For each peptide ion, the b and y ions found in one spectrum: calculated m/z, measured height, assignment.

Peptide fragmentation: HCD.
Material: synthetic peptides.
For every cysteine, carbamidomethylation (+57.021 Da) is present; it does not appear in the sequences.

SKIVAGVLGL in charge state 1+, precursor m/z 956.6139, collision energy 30
216.134 25 b2
302.207 12 y3
329.218 23 b3
428.287 29 b4
499.324 35 b5
529.334 9 y6
556.345 41 b6
628.403 7 y7
655.414 100 b7
768.498 54 b8
825.519 16 b9

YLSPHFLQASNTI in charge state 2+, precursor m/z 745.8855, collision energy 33
132.102 24 y1
233.150 100 y2
277.155 84 b2
347.193 5 y3
364.187 30 b3
373.187 3 b6²⁺
434.225 3 y4
461.239 2 b4
493.758 14 b8²⁺
505.262 3 y5
529.277 10 b9²⁺
564.296 11 y10²⁺
572.793 3 b10²⁺
598.298 39 b5
629.814 4 b11²⁺
633.320 4 y6
680.338 11 b12²⁺
745.367 53 b6
858.451 48 b7
986.509 57 b8
1030.532 12 y9
1057.547 59 b9
1127.584 21 y10
1144.579 34 b10
1214.616 12 y11
1258.621 29 b11
1359.669 4 b12

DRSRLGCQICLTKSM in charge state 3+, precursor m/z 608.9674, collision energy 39
150.058 54 y1
237.090 38 y2
258.138 2 b4²⁺
272.135 7 b2
343.191 3 b6²⁺
359.167 3 b3
365.185 16 y3
423.206 14 b7²⁺
466.233 2 y4
487.235 45 b8²⁺
515.268 8 b4
543.777 48 b9²⁺
623.793 100 b10²⁺
680.335 33 b11²⁺
730.858 37 b12²⁺
794.906 34 b13²⁺

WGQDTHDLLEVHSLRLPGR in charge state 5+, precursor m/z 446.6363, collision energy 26
312.523 53 y8³⁺
329.193 8 y3
345.545 63 y9³⁺
356.235 11 y6²⁺
388.560 5 y10³⁺
399.751 87 y7²⁺
426.254 16 y11³⁺
463.949 8 y12³⁺
468.280 95 y8²⁺
487.194 5 b4
502.291 32 y13³⁺
517.815 55 y9²⁺
547.978 34 y14³⁺
581.660 13 y15³⁺
582.336 100 y10²⁺
620.003 66 y16³⁺
638.878 39 y11²⁺
695.420 13 y12²⁺
752.933 18 y13²⁺

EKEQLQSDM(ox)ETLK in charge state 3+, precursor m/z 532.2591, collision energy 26
147.113 8 y1
258.145 1 b2
260.197 4 y2
314.669 2 b5²⁺
319.165 2 y5²⁺
361.245 5 y3
376.678 4 y6²⁺
378.698 2 b6²⁺
387.187 2 b3
420.194 12 y7²⁺
484.224 9 y8²⁺
490.287 8 y4
515.246 15 b4
540.766 4 y9²⁺
628.330 10 b5
637.323 16 y5
733.364 3 y12²⁺
752.349 21 y6
756.389 3 b6
839.382 100 y7
967.440 12 y8

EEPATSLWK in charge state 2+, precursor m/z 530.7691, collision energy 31
147.113 8 y1
259.092 12 b2
333.192 14 y2
401.727 100 y7²⁺
446.276 4 y3
533.308 13 y4
634.356 30 y5
705.393 28 y6
802.446 62 y7

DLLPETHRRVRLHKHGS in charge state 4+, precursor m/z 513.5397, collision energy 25
106.050 2 y1
163.071 2 y2
229.118 22 b2
300.130 2 y3
342.202 3 b3
495.287 4 y12³⁺
538.301 1 y13³⁺
541.978 1 b13³⁺
570.652 100 y14³⁺
584.676 6 b14³⁺
608.347 55 y15³⁺
609.341 3 b10²⁺
630.362 4 b15³⁺
646.042 1 y16³⁺
649.370 3 b16³⁺

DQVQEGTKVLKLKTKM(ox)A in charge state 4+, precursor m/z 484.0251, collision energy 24
244.093 25 b2
343.161 2 b3
445.279 3 y12³⁺
488.294 4 y13³⁺
530.980 30 y14³⁺
564.003 100 y15³⁺
606.689 1 y16³⁺
667.415 1 y12²⁺
731.937 5 y13²⁺

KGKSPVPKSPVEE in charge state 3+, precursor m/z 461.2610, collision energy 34
148.060 100 y1
186.124 5 b2
249.655 14 b5²⁺
277.103 10 y2
299.190 26 b6²⁺
314.219 11 b3
347.716 2 b7²⁺
393.206 8 y7²⁺
401.251 6 b4
411.763 3 b8²⁺
455.279 11 b9²⁺
473.224 18 y4
498.303 4 b5
503.806 10 b10²⁺
553.340 25 b11²⁺
560.256 11 y5
597.372 23 b6
617.861 8 b12²⁺
688.351 2 y6
694.425 2 b7
785.404 36 y7
822.520 7 b8
909.552 4 b9